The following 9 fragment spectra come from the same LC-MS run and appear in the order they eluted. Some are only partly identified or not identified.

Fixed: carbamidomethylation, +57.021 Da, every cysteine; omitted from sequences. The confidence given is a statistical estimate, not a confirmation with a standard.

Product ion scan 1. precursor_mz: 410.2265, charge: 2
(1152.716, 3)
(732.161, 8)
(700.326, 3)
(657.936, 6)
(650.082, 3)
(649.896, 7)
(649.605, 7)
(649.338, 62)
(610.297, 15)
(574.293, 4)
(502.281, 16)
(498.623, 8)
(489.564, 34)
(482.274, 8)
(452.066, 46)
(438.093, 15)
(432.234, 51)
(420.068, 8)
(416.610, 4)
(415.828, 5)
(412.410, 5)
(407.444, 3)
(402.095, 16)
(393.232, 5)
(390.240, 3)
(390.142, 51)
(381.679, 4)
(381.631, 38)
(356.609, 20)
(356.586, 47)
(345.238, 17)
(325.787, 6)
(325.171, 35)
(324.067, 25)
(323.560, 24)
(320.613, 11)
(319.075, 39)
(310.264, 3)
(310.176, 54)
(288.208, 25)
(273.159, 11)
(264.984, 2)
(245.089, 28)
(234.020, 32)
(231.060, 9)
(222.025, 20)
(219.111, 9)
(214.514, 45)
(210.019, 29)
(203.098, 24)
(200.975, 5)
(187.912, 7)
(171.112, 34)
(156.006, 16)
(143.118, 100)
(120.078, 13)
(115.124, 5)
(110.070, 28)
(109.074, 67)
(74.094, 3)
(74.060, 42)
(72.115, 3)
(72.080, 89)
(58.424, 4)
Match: AVFAQQR
Est. probability: 55%
Assignments: 72.080 [imm. V], 120.078 [imm. F], 143.118 [a2], 171.112 [b2], 325.171 [y5(2+)], 502.281 [y4], 649.338 [y5]

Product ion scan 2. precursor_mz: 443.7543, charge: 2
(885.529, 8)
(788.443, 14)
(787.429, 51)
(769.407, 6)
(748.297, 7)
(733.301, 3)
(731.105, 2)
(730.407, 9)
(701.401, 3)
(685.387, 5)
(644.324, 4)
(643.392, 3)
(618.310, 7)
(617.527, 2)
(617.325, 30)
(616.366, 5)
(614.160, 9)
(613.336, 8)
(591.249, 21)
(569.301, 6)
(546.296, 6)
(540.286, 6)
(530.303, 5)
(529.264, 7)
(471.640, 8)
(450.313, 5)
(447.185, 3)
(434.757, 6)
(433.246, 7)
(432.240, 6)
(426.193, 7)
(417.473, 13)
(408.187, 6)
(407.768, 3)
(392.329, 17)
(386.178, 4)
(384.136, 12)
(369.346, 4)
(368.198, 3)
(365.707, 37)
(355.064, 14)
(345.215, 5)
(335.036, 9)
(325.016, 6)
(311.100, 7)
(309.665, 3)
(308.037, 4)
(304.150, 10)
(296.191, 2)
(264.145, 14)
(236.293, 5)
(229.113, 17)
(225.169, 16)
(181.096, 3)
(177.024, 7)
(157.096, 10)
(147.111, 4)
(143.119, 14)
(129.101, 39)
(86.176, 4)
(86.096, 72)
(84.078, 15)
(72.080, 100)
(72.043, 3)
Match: VGLANSPTK
Est. probability: 99%
Modified residues: none
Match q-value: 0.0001
Stretches of unproven order: P7-T8
Assignments: 72.080 [imm. V], 86.096 [imm. L/I], 129.101 [a2], 147.111 [y1], 157.096 [b2], 345.215 [y3], 365.707 [y7(2+)], 432.240 [y4], 529.264 [y5-NH3], 546.296 [y5], 617.325 [y6], 730.407 [y7], 769.407 [y8-H2O], 787.429 [y8]

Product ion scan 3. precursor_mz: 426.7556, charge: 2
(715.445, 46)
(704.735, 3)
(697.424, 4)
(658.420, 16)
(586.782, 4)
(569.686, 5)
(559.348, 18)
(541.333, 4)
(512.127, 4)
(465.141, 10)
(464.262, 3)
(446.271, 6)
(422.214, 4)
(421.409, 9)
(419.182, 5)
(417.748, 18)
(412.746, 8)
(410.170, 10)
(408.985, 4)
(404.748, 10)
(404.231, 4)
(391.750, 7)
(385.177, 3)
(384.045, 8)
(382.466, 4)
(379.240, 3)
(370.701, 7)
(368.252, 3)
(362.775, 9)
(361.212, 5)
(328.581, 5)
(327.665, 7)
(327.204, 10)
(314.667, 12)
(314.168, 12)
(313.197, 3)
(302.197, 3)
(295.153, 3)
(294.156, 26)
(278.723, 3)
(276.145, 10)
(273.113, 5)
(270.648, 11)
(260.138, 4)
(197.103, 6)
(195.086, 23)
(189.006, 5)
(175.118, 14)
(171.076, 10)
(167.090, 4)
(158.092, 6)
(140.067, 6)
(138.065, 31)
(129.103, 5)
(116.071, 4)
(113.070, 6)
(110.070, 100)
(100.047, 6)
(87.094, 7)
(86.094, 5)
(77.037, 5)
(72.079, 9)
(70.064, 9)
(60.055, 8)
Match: HGVIGLTR
Est. probability: 99%
Modified residues: none
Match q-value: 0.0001
Stretches of unproven order: L6-T7
Assignments: 72.079 [imm. V], 86.094 [imm. L/I], 110.070 [imm. H], 158.092 [y1-NH3], 167.090 [a2], 175.118 [y1], 195.086 [b2], 276.145 [b3-H2O], 294.156 [b3], 327.204 [int. GVIG], 417.748 [precursor-H2O(2+)], 446.271 [y4], 464.262 [b5], 559.348 [y5], 658.420 [y6], 697.424 [y7-H2O], 715.445 [y7]

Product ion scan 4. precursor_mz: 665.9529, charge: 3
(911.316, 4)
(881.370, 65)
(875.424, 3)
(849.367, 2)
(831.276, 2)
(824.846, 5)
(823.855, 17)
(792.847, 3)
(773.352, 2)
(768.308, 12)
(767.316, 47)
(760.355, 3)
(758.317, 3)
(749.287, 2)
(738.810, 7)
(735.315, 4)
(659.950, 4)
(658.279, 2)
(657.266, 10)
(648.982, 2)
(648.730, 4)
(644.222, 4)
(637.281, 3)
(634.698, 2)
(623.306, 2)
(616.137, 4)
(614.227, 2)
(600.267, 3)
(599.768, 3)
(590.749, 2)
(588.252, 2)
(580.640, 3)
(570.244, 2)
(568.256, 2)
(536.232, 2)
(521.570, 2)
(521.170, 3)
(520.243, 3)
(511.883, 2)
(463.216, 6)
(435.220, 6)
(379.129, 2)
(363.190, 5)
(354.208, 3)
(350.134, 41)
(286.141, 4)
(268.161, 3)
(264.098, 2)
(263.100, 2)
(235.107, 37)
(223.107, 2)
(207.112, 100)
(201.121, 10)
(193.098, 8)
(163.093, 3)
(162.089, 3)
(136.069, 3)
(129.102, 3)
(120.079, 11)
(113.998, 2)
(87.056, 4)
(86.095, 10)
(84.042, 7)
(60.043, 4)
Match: SFDIGYDGEDHHIM[Oxidation]SEK
Est. probability: 99%
Modified residues: oxidation on M14
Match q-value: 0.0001
Stretches of unproven order: S1-F2, G8-H11, I13-M14, S15-K17
Assignments: 60.043 [a1], 86.095 [imm. L/I], 120.079 [imm. F], 129.102 [y1-H2O], 207.112 [a2], 235.107 [b2], 263.100 [int. FD], 286.141 [int. DIG], 350.134 [b3], 363.190 [y3], 463.216 [b4], 520.243 [b5], 590.749 [y10-H2O(2+)], 599.768 [y10(2+)], 600.267 [y10(2+) iso1], 623.306 [y5], 657.266 [y11(2+)], 659.950 [precursor-H2O(3+)], 735.315 [y13-CH4SO(2+)], 738.810 [y12(2+)], 758.317 [y13-H2O(2+)], 760.355 [y6], 767.316 [y13(2+)], 823.855 [y14(2+)], 849.367 [y15-CH4SO(2+)], 881.370 [y15(2+)]

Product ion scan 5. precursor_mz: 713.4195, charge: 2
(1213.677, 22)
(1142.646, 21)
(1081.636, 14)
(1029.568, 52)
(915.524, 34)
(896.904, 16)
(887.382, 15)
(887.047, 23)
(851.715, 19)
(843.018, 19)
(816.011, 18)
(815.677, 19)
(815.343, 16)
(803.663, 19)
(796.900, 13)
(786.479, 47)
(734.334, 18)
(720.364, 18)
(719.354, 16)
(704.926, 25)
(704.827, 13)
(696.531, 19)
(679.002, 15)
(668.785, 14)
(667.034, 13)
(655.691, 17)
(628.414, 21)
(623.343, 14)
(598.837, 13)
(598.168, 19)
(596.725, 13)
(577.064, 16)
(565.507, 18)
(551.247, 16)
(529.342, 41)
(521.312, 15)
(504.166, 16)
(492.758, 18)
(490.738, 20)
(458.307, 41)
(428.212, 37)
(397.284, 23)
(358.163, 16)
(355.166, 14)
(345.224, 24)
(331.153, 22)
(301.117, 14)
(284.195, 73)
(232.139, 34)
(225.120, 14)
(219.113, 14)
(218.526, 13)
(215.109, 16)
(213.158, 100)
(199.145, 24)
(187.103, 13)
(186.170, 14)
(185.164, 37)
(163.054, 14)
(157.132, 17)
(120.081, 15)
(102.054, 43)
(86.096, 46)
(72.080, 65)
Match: VIALNESAVAILGR
Est. probability: 90%
Modified residues: none
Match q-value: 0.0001
Stretches of unproven order: V1-I2, S7-A8, G13-R14
Assignments: 72.080 [imm. V], 86.096 [imm. L/I], 102.054 [imm. E], 185.164 [a2], 213.158 [b2], 232.139 [y2], 284.195 [b3], 345.224 [y3], 397.284 [b4], 428.212 [int. ALNE], 458.307 [y4], 529.342 [y5], 598.837 [y12-NH3(2+)], 623.343 [b6-NH3], 628.414 [y6], 786.479 [y8], 915.524 [y9], 1029.568 [y10], 1081.636 [b11], 1142.646 [y11], 1213.677 [y12]

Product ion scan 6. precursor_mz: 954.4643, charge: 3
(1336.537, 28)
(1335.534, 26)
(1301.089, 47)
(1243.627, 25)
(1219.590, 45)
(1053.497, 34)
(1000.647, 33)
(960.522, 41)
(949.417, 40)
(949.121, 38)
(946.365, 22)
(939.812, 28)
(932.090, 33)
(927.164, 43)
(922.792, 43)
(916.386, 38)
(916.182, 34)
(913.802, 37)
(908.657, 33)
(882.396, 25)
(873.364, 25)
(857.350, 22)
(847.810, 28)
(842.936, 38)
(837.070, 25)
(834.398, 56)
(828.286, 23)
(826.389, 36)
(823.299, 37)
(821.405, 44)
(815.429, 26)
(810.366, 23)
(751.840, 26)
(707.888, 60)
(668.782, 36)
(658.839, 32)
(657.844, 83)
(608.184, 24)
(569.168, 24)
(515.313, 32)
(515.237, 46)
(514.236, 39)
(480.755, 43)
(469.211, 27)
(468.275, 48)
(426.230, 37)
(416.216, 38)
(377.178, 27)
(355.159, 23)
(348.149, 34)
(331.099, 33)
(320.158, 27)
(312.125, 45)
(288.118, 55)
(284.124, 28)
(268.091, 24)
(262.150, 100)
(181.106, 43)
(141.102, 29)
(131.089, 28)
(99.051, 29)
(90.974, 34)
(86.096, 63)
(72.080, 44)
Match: FVDFRPVVPADAVISCTACLEHDSR
Est. probability: 90%
Modified residues: only the fixed ones
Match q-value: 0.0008
Stretches of unproven order: F1-V8, P9-D11, V13-I14, S15-A18, L20-E21, S24-R25
Assignments: 72.080 [imm. V], 86.096 [imm. L/I], 262.150 [y2], 284.124 [int. PAD], 355.159 [int. PADA], 377.178 [y3], 514.236 [y4], 657.844 [b12(2+)], 916.386 [y7], 960.522 [b8], 1053.497 [b19(2+)], 1243.627 [b11], 1335.534 [y11], 1336.537 [y11 iso1]

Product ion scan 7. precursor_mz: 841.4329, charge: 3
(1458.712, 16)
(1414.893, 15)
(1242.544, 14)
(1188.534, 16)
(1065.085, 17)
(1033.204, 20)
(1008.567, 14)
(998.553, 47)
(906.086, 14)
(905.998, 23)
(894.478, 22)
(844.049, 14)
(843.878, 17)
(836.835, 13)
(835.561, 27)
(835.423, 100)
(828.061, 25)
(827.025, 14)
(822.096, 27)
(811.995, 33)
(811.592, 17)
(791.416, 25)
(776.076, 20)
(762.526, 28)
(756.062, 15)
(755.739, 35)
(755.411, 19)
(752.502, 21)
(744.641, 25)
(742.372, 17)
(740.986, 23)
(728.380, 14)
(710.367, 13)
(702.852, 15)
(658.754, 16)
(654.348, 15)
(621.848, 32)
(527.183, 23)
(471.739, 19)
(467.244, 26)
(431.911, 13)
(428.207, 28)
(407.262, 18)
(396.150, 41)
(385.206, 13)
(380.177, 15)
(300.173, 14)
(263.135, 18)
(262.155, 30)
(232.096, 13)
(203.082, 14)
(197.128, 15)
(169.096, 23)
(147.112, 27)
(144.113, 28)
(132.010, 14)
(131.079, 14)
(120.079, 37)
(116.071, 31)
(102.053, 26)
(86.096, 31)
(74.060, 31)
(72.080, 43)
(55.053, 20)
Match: EEHMNAPGLVIRPDEVQEALFK
Est. probability: 60%
Assignments: 72.080 [imm. V], 74.060 [y1(2+)], 86.096 [imm. L/I], 102.053 [a1], 120.079 [imm. F], 147.112 [y1], 396.150 [b3], 407.262 [y3], 527.183 [b4], 835.423 [precursor-H2O(3+)], 905.998 [y16(2+)], 998.553 [y18(2+)]

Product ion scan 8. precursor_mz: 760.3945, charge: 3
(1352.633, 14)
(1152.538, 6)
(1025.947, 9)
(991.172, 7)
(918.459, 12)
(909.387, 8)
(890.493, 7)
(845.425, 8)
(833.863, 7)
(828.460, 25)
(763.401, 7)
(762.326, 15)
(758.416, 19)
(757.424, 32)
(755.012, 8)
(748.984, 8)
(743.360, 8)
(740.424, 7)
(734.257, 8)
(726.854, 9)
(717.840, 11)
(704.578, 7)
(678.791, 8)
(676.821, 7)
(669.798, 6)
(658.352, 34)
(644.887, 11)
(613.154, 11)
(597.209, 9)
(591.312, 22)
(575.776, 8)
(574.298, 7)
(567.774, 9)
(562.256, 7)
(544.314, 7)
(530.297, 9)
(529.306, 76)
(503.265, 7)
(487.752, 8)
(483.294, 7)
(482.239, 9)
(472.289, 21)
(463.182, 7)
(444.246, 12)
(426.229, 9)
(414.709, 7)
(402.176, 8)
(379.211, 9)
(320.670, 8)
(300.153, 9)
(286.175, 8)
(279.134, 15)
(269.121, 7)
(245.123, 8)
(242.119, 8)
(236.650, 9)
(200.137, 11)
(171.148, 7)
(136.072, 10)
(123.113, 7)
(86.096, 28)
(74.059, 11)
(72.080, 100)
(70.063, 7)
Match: LATSAFPSYDVAEVAVEGPISR
Est. probability: 90%
Modified residues: none
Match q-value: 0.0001
Stretches of unproven order: L1-T3, S4-A5, P7-V11, A12-E13, P19-R22
Assignments: 70.063 [imm. P], 72.080 [imm. V], 74.059 [imm. T], 86.096 [imm. L/I], 236.650 [y4(2+)], 245.123 [y2-NH3], 286.175 [b3], 300.153 [int. VAE], 320.670 [y6-H2O(2+)], 379.211 [y7(2+)], 426.229 [b5-H2O], 444.246 [b5], 463.182 [int. PSYD], 472.289 [y4], 529.306 [y5], 591.312 [b6], 658.352 [y6], 757.424 [y7], 828.460 [y8], 918.459 [y17(2+)], 1152.538 [b11], 1352.633 [b13]

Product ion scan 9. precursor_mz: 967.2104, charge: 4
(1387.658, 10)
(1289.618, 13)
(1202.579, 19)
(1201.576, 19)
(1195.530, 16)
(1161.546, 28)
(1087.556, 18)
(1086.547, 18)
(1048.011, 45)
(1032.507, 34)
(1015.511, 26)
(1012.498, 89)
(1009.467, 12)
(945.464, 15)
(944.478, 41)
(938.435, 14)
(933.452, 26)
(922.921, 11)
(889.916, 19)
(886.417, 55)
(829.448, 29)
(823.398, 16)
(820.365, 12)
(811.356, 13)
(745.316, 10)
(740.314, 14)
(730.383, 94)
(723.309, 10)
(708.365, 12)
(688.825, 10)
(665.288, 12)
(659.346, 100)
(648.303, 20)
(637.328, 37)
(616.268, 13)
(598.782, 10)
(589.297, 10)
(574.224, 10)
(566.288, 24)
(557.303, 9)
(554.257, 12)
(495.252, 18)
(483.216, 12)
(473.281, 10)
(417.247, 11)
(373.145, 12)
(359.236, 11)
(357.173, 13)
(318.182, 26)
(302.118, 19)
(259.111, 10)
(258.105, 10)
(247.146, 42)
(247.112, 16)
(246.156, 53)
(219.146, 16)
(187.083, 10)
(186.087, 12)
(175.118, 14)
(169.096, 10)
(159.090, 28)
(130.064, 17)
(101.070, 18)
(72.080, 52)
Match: VFAVGDCALVEQGPDNVAPPTAQAAWDAADVAGENIAR
Est. probability: 90%
Modified residues: only the fixed ones
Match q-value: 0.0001
Stretches of unproven order: V1-F2, G5-D6, C7-A8, G13-V17, P19-A25, G33-E34
Assignments: 72.080 [imm. V], 101.070 [imm. Q], 159.090 [imm. W], 169.096 [int. AP], 175.118 [y1], 186.087 [int. QG], 219.146 [a2], 246.156 [y2], 247.146 [b2], 318.182 [b3], 359.236 [y3], 417.247 [b4], 473.281 [y4], 495.252 [int. PPTAQ], 589.297 [b6], 659.346 [y6], 730.383 [y7], 820.365 [b8], 829.448 [y8], 933.452 [b9], 944.478 [y9], 1012.498 [y20(2+)], 1015.511 [y10], 1032.507 [b10], 1048.011 [y21(2+)], 1086.547 [y11], 1087.556 [y11 iso1], 1161.546 [b11], 1201.576 [y12], 1202.579 [y12 iso1], 1289.618 [b12], 1387.658 [y13]

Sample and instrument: The origin of the sample is Haloferax mediterranei ATCC 33500. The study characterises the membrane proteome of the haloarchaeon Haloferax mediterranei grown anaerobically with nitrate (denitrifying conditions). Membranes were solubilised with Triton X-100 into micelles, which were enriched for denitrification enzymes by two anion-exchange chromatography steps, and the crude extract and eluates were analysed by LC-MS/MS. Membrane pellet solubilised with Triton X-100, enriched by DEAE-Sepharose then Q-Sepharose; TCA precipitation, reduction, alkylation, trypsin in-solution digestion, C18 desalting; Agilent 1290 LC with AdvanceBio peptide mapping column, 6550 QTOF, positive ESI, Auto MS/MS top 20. Conditions of this sample: strain: R-4 (ATCC 33500); material: membrane fraction (detergent micelles); genotype: wild type; treatment: anaerobic with 50 mM nitrate (denitrifying); time: 6 days anaerobic incubation; medium: 20% salt water with 0.5% yeast extract; extract: Triton X-100 solubilised membrane proteins; method: reversed-phase peptide LC, positive ESI QTOF, Auto MS/MS. Cleavage enzyme: trypsin. The peptide ions were fragmented by CID.